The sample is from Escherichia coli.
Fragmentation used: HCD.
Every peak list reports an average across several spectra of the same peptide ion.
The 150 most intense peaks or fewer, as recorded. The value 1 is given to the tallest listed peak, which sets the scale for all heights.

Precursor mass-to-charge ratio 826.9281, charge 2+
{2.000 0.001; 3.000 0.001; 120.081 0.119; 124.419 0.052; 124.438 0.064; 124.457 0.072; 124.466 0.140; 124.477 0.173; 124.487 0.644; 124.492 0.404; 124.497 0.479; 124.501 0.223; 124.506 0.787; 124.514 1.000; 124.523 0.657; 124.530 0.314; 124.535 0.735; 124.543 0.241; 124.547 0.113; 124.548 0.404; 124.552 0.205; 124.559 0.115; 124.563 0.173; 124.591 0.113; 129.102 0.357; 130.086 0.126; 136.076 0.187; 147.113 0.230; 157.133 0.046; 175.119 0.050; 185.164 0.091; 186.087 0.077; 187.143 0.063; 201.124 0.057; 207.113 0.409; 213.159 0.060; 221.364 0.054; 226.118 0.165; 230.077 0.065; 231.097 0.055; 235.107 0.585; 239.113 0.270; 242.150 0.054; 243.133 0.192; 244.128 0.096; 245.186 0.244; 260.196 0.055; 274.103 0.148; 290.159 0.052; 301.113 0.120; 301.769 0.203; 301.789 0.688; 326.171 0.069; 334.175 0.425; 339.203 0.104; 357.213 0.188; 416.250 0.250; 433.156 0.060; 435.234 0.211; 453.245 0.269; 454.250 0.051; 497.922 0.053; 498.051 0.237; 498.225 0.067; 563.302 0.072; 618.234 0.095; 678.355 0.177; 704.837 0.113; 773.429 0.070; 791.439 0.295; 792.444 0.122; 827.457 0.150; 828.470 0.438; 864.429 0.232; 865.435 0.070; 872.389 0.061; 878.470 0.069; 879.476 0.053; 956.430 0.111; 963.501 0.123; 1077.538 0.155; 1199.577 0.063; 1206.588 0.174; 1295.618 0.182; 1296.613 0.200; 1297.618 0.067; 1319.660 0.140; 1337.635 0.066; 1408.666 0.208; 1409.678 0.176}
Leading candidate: HTITPQLSTEDNALL
Probability correct: 99%
PTMs: none
Formula: C71H117N19O26
Backbone bonds with an ion: 7 of 14
Protein: Phosphoribosylformylglycinamidine synthase (purL, P15254)
Residues whose order the peaks leave open: H1-T2, I3-T4, P5-Q6, T9-N12
Fragment matches: b7 (791.44), b2 (239.11), b4 (453.25), y2 (245.19), b4-H2O (435.23), b13 (1408.67), b6 (678.36), b13 isotope (1409.68), b7 isotope (792.44), b13 2+ (704.84), b7-H2O (773.43), b8 (878.47), b12 (1337.64), b8 isotope (879.48), b4 isotope (454.25)